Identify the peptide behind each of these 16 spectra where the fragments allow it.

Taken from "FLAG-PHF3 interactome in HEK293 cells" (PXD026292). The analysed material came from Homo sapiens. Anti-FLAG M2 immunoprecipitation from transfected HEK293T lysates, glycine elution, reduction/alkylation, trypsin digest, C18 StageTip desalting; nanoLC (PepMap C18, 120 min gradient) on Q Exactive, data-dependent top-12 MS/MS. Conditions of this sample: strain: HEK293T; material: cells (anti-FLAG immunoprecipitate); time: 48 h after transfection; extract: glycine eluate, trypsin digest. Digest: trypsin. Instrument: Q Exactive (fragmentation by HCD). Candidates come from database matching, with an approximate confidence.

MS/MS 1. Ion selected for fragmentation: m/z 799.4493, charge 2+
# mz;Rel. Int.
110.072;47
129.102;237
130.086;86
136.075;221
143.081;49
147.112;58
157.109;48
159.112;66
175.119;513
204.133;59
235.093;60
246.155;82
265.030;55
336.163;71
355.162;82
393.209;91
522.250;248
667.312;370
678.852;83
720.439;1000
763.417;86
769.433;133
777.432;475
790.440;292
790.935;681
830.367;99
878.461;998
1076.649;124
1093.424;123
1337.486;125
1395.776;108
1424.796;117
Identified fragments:
175.119,y1
246.155,y2
720.439,y6
1076.649,y9
678.852,y11^2+
393.209,b3
522.250,b4
878.461,b7
157.109,y1-18
790.440,p-18^2+
790.935,p-17^2+
Candidate: KIEEIKDFLLTAR + a sodium ion in place of a proton (+21.982 Da) (site open) 0.90
Neutral mass: 1596.884 Da

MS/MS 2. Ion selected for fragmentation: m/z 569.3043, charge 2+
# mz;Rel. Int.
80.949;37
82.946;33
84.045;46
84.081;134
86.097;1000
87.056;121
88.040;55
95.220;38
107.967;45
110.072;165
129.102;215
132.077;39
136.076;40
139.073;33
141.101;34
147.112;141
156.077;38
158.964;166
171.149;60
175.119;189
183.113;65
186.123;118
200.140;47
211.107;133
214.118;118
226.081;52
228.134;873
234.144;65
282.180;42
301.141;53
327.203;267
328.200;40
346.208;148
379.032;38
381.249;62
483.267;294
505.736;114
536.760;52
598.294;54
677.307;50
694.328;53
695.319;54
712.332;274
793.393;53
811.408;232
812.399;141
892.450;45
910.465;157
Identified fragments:
147.112,y1
346.208,y3
483.267,y4
598.294,y5
712.332,y6
811.408,y7
910.465,y8
228.134,b2
327.203,b3
129.102,y1-18
328.200,y3-18
695.319,y6-17
211.107,b2-17
200.140,a2
186.123,int. NV-28
214.118,int. NV
84.045,imm. Q-17
84.081,imm. K-17
86.097,imm. L/I
87.056,imm. N
110.072,imm. H
Candidate: INVVNN(deam)HQAK 0.95
Mods: deamidation on N6
Precursor error: +0.2 ppm
Neutral mass: 1136.594 Da

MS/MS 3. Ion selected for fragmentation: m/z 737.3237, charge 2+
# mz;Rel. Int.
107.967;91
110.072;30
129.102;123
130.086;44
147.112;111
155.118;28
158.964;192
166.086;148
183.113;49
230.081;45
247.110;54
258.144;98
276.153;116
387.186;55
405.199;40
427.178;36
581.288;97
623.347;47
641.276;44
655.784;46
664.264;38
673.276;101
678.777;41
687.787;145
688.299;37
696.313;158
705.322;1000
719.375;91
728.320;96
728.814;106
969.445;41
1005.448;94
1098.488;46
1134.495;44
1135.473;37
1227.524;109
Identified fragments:
147.112,y1
276.153,y2
405.199,y3
969.445,y8
1098.488,y9
1227.524,y10
687.787,y11^2+
247.110,b2
664.264,b11^2+
129.102,y1-18
130.086,y1-17
258.144,y2-18
387.186,y3-18
655.784,y11-64^2+
678.777,y11-18^2+
183.113,b2-64
1005.448,b9-64
1134.495,b10-64
705.322,p-64^2+
728.320,p-18^2+
728.814,p-17^2+
Candidate: VM(ox)EEEGLKDEEK with a sodium ion in place of a proton (+21.982 Da); the site is not settled 0.90
Neutral mass: 1472.633 Da

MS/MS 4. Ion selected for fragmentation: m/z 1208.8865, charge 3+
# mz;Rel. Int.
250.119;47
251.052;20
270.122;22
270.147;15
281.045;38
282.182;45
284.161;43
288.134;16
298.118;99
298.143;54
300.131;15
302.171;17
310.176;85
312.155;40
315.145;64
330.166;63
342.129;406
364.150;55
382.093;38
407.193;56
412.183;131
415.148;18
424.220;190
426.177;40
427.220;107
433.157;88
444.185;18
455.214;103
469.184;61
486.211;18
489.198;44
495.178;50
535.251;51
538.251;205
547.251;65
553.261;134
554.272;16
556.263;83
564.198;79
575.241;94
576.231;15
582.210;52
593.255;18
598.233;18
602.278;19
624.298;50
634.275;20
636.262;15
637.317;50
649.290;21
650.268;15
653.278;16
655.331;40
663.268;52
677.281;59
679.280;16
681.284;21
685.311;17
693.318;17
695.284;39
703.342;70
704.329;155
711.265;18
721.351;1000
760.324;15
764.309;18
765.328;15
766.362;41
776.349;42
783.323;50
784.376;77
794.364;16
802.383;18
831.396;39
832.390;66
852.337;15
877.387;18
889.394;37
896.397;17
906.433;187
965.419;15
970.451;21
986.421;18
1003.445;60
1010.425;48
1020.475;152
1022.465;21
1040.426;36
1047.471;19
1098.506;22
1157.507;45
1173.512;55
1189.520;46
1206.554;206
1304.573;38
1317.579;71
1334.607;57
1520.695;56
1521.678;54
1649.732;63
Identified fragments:
310.176,y2
424.220,y3
553.261,y4
624.298,y5
721.351,y6
906.433,y8
1020.475,y9
1206.554,y10
1334.607,y11
1520.695,y12
1649.732,y13
681.284,b6
794.364,b7
1010.425,b9
1157.507,b10
1304.573,b11
407.193,y3-17
535.251,y4-18
703.342,y6-18
704.329,y6-17
831.396,y7-18
832.390,y7-17
889.394,y8-17
1003.445,y9-17
1189.520,y10-17
1317.579,y11-17
282.182,b3-18
663.268,b6-18
776.349,b7-18
877.387,b8-18
653.278,a6
766.362,a7
251.052,int. TC(mmts)
281.045,int. C(mmts)M
284.161,int. SLT-18
298.143,int. PAE
300.131,int. NGQ
302.171,int. SLT
312.155,int. ITD-18
315.145,int. WQ
330.166,int. ITD
364.150,int. TDF
382.093,int. TC(mmts)M
412.183,int. PAEN
426.177,int. EWQ-18
444.185,int. EWQ
486.211,int. QWNG
495.178,int. LTC(mmts)M
Candidate: VSLTC(mmts)MITDFFP(ox)EDITVEWQWNGQPAENYK at M+1 0.85
Mods: methylthio (MMTS) blocking on C5 and oxidation on P12
Neutral mass: 3623.638 Da (M+1 peak)

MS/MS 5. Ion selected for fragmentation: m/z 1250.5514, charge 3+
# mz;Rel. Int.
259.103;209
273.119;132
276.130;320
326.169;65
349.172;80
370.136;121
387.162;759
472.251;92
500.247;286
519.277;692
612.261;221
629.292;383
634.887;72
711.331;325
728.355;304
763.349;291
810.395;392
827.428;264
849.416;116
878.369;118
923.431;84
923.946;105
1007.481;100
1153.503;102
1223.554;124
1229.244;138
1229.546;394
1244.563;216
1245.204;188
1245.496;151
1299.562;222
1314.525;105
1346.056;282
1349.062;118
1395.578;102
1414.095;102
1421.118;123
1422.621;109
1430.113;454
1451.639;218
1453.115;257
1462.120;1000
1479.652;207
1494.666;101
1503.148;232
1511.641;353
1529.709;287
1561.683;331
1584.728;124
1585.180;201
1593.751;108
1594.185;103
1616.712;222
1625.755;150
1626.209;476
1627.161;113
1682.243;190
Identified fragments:
349.172,y3
519.277,y5
763.349,y7
878.369,y8
1153.503,y10
1349.062,y25^2+
1462.120,y27^2+
1511.641,y28^2+
1682.243,y31^2+
259.103,b3
387.162,b4
500.247,b5
629.292,b6
728.355,b7
827.428,b8
1223.554,b24^2+
1430.113,y27-64^2+
1453.115,y27-18^2+
1479.652,y28-64^2+
1503.148,y28-17^2+
1616.712,y30-18^2+
370.136,b4-17
612.261,b6-17
711.331,b7-17
810.395,b8-17
472.251,a5
1244.563,p-18^3+
273.119,int. SGQ
326.169,int. VPE
Candidate: NSGQIEVVPEVSVSSSHSSVSSC(mmts)LEM(ox)KDEDGLDSK plus a sodium ion in place of a proton (+21.982 Da), site not determined 0.40
Neutral mass: 3748.632 Da

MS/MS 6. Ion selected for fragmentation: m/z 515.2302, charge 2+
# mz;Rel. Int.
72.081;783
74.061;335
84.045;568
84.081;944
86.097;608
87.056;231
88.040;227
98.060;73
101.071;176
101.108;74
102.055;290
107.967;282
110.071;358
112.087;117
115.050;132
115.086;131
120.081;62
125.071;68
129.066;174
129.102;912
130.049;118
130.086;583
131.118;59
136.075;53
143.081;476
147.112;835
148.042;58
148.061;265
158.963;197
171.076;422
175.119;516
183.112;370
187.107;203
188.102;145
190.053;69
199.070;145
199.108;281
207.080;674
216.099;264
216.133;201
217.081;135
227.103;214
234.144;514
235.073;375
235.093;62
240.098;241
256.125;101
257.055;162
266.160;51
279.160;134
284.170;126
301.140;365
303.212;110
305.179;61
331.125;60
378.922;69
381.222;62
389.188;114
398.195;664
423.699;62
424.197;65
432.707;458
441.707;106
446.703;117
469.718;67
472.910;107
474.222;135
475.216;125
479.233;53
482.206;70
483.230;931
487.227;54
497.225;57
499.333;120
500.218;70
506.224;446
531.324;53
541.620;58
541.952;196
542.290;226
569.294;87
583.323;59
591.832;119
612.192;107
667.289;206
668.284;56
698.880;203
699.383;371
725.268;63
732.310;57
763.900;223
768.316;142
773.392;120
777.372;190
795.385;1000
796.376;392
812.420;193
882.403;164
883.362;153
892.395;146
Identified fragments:
147.112,y1
234.144,y2
305.179,y3
569.294,y5
795.385,y7
398.195,y7^2+
882.403,y8
441.707,y8^2+
235.073,b2
612.192,b5
725.268,b6
883.362,b8
129.102,y1-18
130.086,y1-17
216.133,y2-18
777.372,y7-18
389.188,y7-18^2+
432.707,y8-18^2+
171.076,b2-64
732.310,b7-64
207.080,a2
483.230,p-64^2+
506.224,p-18^2+
84.045,imm. E-18
84.081,imm. K-17
86.097,imm. L/I
101.108,imm. K
102.055,imm. E
Candidate: M(ox)SPEELASK, carrying a sodium ion in place of a proton (+21.982 Da) at an undetermined site 0.90
Neutral mass: 1028.446 Da

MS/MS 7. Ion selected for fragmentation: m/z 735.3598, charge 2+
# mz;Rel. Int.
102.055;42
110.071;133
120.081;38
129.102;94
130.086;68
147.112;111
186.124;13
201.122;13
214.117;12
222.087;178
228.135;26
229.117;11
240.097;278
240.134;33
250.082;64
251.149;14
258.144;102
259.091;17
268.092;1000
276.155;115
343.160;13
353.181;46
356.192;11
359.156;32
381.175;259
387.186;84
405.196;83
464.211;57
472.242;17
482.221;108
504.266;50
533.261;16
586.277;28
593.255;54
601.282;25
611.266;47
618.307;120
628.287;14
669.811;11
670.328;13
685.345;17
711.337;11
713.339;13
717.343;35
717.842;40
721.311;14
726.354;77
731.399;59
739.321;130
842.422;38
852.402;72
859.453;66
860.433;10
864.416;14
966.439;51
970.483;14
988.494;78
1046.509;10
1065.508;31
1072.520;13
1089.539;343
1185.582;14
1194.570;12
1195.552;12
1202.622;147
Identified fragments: none
Candidate: unidentified
Neutral mass: 1468.705 Da

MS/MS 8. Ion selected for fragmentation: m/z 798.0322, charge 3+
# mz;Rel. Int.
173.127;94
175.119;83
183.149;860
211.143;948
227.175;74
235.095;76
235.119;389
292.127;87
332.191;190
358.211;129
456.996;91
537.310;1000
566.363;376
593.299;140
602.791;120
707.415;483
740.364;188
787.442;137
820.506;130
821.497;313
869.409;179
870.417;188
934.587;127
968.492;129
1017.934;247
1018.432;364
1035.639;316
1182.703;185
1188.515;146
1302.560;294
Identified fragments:
332.191,y3
593.299,y5
740.364,y6
869.409,y7
968.492,y8
1188.515,y10
1302.560,y11
1017.934,y17^2+
211.143,b2
358.211,b3
602.791,b10^2+
183.149,a2
235.119,int. PH
870.417,y7 isotope
1018.432,y17^2+ isotope
Candidate: PLFPHVLC(mmts)HNC(mmts)AVEFNFGQK 0.90
Mods: methylthio (MMTS) blocking on C8 and methylthio (MMTS) blocking on C11
Precursor error: -1.6 ppm
Neutral mass: 2391.075 Da

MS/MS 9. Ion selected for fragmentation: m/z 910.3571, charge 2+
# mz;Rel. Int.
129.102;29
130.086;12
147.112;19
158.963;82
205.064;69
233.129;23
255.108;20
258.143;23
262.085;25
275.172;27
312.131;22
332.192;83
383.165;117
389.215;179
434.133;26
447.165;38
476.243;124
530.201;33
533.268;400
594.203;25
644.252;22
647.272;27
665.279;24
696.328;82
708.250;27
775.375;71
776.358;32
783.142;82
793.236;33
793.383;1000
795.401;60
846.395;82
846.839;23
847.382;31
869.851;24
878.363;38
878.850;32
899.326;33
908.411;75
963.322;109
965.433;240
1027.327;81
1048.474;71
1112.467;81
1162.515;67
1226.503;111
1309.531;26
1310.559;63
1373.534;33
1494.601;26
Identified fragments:
147.112,y1
275.172,y2
332.192,y3
389.215,y4
476.243,y5
533.268,y6
696.328,y7
793.383,y8
908.411,y9
965.433,y10
1112.467,y11
1226.503,y12
594.203,b7
708.250,b8
1027.327,b11
129.102,y1-18
130.086,y1-17
258.143,y2-17
775.375,y8-18
776.358,y8-17
1048.474,y11-64
1162.515,y12-64
963.322,b11-64
205.064,int. M(ox)G
262.085,int. NM(ox)
434.133,int. NM(ox)GD
Candidate: MGGGGAM(diox)NM(ox)GDPYGSGGQK 0.70 or M(diox)GGGGAMNM(ox)GDPYGSGGQK 0.15
Same sequence; the site is what is uncertain.
Neutral mass: 1818.700 Da

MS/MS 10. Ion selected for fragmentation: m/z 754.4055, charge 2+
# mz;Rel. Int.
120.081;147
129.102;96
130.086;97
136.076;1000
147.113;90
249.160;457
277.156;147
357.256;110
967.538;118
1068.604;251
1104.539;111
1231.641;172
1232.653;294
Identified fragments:
147.113,y1
1068.604,y9
1231.641,y10
277.156,b2
967.538,b8
1104.539,b9
1232.653,b10
129.102,y1-18
130.086,y1-17
249.160,a2
136.076,imm. Y
Candidate: YLYTLVITDKEK plus a sodium ion in place of a proton (+21.982 Da), site not determined 0.90
Neutral mass: 1506.796 Da

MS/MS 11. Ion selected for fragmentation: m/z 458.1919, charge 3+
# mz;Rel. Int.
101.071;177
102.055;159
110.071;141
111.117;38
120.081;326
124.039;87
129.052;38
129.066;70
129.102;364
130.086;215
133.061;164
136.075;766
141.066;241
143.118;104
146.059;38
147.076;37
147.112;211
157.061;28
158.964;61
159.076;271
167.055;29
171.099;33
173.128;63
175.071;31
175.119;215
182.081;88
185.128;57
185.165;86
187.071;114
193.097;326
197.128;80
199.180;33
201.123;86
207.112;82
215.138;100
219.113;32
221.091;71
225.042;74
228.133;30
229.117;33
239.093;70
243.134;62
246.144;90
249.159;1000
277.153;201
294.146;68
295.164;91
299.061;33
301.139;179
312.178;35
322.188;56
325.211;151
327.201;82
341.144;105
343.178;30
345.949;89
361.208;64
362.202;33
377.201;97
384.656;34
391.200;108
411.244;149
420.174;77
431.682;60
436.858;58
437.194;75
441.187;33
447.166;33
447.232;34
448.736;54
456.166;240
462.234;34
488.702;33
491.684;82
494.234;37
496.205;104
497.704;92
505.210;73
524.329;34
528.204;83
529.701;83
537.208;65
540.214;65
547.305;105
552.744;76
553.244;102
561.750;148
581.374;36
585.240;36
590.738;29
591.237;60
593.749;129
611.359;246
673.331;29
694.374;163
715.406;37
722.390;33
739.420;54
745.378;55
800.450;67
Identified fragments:
147.112,y1
294.146,y2
391.200,y3
462.234,y4
537.208,y9^2+
593.749,y10^2+
187.071,b2
129.102,y1-18
130.086,y1-17
327.201,y3-64
505.210,y9-64^2+
528.204,y9-18^2+
561.750,y10-64^2+
585.240,y10-17^2+
159.076,a2
436.858,p-64^3+
102.055,imm. E
437.194,p-64^3+ isotope
Candidate: GEIEIESDAPM(ox)K plus a calcium ion in place of two protons (+37.947 Da), site not determined 0.40
Neutral mass: 1371.554 Da

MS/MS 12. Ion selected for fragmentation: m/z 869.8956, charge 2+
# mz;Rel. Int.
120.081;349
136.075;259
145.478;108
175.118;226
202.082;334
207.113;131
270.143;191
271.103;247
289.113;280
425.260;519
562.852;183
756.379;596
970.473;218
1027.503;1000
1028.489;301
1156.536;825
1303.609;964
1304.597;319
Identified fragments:
175.118,y1
425.260,y3
756.379,y5
970.473,y7
1027.503,y8
1156.536,y9
1303.609,y10
202.082,b2
289.113,b3
271.103,b3-18
120.081,imm. F
Candidate: SNSFFEGVDW(ox)EHIR 0.75
Neutral mass: 1737.777 Da

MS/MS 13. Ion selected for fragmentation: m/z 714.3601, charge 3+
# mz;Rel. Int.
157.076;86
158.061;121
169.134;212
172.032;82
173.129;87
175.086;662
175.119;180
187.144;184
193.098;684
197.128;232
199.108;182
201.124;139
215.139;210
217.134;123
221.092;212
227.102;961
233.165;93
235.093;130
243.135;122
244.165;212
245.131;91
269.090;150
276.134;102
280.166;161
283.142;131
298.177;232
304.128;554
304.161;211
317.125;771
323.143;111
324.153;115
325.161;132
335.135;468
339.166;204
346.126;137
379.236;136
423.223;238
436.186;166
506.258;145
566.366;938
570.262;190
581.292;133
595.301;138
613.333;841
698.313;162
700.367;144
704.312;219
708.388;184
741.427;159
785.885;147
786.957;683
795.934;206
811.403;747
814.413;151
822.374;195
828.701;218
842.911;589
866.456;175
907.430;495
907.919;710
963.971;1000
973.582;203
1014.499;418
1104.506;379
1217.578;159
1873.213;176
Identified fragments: none
Candidate: unidentified
Neutral mass: 2140.058 Da

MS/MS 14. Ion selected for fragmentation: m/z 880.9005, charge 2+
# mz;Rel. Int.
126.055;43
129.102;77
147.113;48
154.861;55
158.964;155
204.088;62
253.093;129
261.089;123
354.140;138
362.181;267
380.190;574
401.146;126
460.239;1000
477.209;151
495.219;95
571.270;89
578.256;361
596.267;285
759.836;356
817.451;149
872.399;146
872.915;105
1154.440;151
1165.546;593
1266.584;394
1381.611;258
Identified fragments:
147.113,y1
460.239,y4
1165.546,y11
1266.584,y12
1381.611,y13
759.836,y14^2+
380.190,b3
495.219,b4
596.267,b5
129.102,y1-18
571.270,y5-18
362.181,b3-18
477.209,b4-18
578.256,b5-18
872.399,p-17^2+
253.093,int. HN(deam)
354.140,int. HN(deam)T
Candidate: ELHN(deam)TPYGTASEPSEK 0.90
Mods: deamidation on N4
Precursor error: -2.1 ppm
Neutral mass: 1759.786 Da

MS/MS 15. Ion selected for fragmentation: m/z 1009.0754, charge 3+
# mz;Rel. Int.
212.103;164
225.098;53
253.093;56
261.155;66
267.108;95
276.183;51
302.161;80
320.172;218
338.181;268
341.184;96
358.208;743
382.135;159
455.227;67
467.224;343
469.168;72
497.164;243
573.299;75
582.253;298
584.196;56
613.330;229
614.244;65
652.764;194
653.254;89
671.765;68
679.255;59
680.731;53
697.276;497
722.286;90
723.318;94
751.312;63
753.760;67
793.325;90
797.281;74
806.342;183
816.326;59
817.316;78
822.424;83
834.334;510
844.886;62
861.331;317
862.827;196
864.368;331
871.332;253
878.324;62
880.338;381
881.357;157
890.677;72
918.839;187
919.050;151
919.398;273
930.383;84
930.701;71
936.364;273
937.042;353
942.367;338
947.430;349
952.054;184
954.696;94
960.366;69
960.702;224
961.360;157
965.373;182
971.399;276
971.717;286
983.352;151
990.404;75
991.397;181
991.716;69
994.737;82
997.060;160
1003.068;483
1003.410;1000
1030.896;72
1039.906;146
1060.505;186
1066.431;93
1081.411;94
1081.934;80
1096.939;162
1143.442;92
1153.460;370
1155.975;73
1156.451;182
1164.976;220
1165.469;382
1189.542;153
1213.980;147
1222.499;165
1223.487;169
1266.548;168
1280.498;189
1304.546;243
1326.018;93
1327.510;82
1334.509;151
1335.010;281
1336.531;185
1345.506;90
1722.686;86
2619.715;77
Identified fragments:
261.155,y2
358.208,y3
573.299,y5
722.286,y6
793.325,y7
864.368,y8
1066.431,y10
1153.460,y11
1266.548,y12
797.281,y15^2+
861.331,y17^2+
918.839,y18^2+
983.352,y19^2+
1039.906,y20^2+
1164.976,y22^2+
1222.499,y23^2+
942.367,y26^3+
338.181,b3
467.224,b4
582.253,b5
697.276,b6
834.334,b7
947.430,b8
1060.505,b9
1189.542,b10
880.338,b16^2+
1081.411,b20^2+
1334.509,b25^2+
341.184,y3-17
455.227,y4-17
1030.896,y20-18^2+
1155.975,y22-18^2+
1156.451,y22-17^2+
1213.980,y23-17^2+
320.172,b3-18
679.255,b6-18
816.326,b7-18
871.332,b16-18^2+
971.399,b18-18^2+
1143.442,b22-18^2+
1326.018,b25-17^2+
806.342,a7
1003.068,p-18^3+
1003.410,p-17^3+
212.103,int. NP
225.098,int. SH
253.093,int. DH
267.108,int. HE
382.135,int. HED
469.168,int. SHED
497.164,int. HEDD
1165.469,y22^2+ isotope
1335.010,b25^2+ isotope
Candidate: LSHEDDHILEDAGSSDISSDAAC(mmts)TNPNK + a calcium ion in place of two protons (+37.947 Da) (site open) 0.90
Neutral mass: 3024.204 Da

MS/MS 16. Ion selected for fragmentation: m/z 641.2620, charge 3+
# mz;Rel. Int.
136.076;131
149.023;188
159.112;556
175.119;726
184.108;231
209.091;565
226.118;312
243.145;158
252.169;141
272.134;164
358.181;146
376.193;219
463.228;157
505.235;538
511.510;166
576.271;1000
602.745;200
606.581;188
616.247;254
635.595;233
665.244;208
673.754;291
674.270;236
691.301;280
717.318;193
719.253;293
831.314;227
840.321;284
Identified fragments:
175.119,y1
376.193,y3
505.235,y4
576.271,y5
691.301,y6
719.253,y12^2+
840.321,y14^2+
243.145,b2
616.247,b10^2+
673.754,b11^2+
272.134,y2-17
358.181,y3-18
674.270,y6-17
831.314,y14-18^2+
226.118,b2-17
665.244,b11-17^2+
136.076,imm. Y
Candidate: NKIEPLGYC(mmts)EDAESNR plus a calcium ion in place of two protons (+37.947 Da), site not determined 0.40
Neutral mass: 1920.764 Da